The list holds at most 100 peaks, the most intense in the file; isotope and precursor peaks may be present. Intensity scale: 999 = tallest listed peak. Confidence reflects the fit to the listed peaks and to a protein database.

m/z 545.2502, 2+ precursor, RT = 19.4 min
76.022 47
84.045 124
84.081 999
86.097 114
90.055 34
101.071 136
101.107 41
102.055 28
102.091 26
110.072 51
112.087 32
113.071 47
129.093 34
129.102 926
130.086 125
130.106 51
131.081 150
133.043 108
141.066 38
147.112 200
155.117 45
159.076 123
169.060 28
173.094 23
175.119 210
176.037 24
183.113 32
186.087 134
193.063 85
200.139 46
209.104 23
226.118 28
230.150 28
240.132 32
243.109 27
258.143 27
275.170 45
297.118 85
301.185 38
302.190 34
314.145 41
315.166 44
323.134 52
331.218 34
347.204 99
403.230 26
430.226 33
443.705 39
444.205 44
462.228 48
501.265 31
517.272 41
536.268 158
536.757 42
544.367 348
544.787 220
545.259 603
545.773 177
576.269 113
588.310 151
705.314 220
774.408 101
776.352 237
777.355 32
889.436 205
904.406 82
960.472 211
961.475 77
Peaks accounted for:
- y1 +R, 175.119
- y3 +AT, 347.204
- y4 +D, 462.228
- y5 +N, 576.269
- y6 +E, 705.314
- y7 +A, 776.352
- y8 +Q, 904.406
- b2 +AN, 186.087
- b3 +Q, 314.145
- y8-H2O^2, 443.705
- b2-NH3, 169.060
- b3-NH3, 297.118
- immonium E-H2O, 84.045
- immonium Q, 101.071
- immonium E, 102.055
- immonium R-NH3, 112.087
- y8-H2O^2 13C, 444.205
- y7 13C, 777.355
Rank 1: ANQAENDATR
Probability: 99%
PTMs: none
Molecular formula: C41H68N16O19
Calculated mass: 1088.4847 Da
Matched intensity: 22%
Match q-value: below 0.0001

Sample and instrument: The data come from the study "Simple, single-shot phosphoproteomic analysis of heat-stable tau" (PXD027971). Species in the dataset: Macaca mulatta and Rattus norvegicus. Heat-stable (boiled, high salt, beta-mercaptoethanol) brain lysate; DTT or TCEP reduction, iodoacetamide alkylation, trypsin digestion, C18 desalting; total or TiO2-enriched phosphopeptides; nanoAcquity C18 140 min gradient, Q Exactive Plus, top-20 DDA HCD. Experimental condition: material: dorsolateral prefrontal cortex; time: 25.3 years of age; age group: aged; extract: heat-stable fraction, total lysate (unenriched). The protease here was trypsin.